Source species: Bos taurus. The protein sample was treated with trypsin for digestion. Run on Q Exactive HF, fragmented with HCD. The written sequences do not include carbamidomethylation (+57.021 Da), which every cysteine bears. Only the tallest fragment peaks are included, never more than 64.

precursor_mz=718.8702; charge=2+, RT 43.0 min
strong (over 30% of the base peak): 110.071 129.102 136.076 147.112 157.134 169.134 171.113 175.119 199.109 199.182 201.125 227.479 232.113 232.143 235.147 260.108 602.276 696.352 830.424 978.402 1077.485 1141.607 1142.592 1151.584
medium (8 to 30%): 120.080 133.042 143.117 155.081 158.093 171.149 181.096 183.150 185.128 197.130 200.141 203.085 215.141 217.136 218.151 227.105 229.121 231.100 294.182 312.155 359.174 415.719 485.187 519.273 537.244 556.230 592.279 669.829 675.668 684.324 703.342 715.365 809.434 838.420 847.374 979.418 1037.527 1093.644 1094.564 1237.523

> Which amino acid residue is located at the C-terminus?
Lysine, K.

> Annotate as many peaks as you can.
147.112 is y1 | 218.151 is y2 | 696.352 is y6 | 809.434 is y7 | 1037.527 is y9 | 519.273 is y9(2+) | 1094.564 is y10 | 1151.584 is y11 | 185.128 is b2 | 129.102 is y1-H2O | 200.141 is y2-H2O | 201.125 is y2-NH3 | 157.134 is a2 | 136.076 is imm. Y

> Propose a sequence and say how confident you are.
ALTGGPMISIYDAK 90%

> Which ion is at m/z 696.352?
m/z 696.352 is identified as y6, representing the last 6 residues (SIYDAK), charge 1+.

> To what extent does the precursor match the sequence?
Computed m/z 718.8763, giving -8.5 ppm error.